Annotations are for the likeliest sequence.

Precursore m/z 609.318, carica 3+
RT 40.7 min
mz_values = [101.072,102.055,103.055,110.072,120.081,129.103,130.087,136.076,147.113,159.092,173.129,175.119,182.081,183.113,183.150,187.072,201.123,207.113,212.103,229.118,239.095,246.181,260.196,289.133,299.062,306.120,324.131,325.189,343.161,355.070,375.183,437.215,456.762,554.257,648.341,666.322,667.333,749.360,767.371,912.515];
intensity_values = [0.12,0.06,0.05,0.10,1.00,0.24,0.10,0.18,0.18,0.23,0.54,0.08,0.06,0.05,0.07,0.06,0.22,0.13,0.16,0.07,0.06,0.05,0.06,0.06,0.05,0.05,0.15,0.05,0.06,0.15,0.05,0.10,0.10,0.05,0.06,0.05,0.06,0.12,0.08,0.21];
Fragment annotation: 147.113 y1 | 246.181 y2 | 912.515 y8 | 456.762 y8^2 | 187.072 b1 | 324.131 b2 | 437.215 b3 | 666.322 b5 | 767.371 b6 | 129.103 y1-18 | 130.087 y1-17 | 306.120 b2-18 | 749.360 b6-18 | 375.183 b6-18^2 | 201.123 internal-DL-28 | 212.103 internal-PN | 229.118 internal-DL | 325.189 internal-PNI | 343.161 internal-IND | 554.257 internal-PNIND | 101.072 Imm-Q | 102.055 Imm-E | 110.072 Imm-H | 120.081 Imm-F
Peptide: [+57.0215]-EHITQTFPNINDLVK
Posterior probability: 0.45
Runners-up: EH[+57.0215]ITQTFPNINDLVK (prob. 0.35); E[+57.0215]HITQTFPNINDLVK (prob. 0.10)
The site of the modification is ambiguous.

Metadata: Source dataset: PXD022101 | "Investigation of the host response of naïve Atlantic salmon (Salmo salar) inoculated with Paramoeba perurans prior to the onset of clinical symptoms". Sampled organism(s): Salmo salar. The sample: material: blood serum. Proteins were proteolysed with trypsin. The instrument was Q Exactive, and the fragmentation method was HCD.